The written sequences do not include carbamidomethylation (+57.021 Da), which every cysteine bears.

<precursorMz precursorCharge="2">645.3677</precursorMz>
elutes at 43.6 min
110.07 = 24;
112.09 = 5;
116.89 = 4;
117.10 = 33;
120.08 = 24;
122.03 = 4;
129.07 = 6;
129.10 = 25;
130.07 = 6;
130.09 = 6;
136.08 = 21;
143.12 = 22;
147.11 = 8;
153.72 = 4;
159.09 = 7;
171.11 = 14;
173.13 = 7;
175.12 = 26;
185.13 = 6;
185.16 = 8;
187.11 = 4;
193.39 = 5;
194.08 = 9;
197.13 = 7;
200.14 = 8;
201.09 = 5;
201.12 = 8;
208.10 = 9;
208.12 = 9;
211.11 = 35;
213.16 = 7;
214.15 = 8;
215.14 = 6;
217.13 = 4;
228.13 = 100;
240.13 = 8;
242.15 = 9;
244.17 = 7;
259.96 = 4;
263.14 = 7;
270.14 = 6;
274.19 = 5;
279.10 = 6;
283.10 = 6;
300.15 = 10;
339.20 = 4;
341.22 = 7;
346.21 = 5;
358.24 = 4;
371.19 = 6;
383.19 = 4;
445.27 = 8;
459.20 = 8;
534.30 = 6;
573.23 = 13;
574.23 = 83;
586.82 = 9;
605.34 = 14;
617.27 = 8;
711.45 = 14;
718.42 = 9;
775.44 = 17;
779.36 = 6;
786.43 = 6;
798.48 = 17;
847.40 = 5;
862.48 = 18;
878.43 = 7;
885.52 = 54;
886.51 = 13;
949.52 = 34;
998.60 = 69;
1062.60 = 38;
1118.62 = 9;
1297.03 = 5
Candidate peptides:
* VQLSSGLAM(+15.99)IVR (0.99)
PTMs: oxidation on M9
Calculated mass: 1288.7173 Da
Error: +2.7 ppm
Precursor neutral mass: 1288.721 Da
Order taken from the database: V1-Q2, M9-I10
Peak labels: 112.09 [imm R-NH3], 175.12 [y1], 200.14 [a2], 211.11 [b2-NH3], 228.13 [b2], 242.15 [int(GLA)], 274.19 [y2], 341.22 [b3], 534.30 [y4], 586.82 [y11-H2O^2+], 605.34 [y5], 711.45 [y7-CH4SO], 718.42 [y6], 775.44 [y7], 798.48 [y8-CH4SO], 862.48 [y8], 885.52 [y9-CH4SO], 949.52 [y9], 998.60 [y10-CH4SO], 1062.60 [y10]

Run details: Digestion protease: trypsin. Measured on Q Exactive (HCD).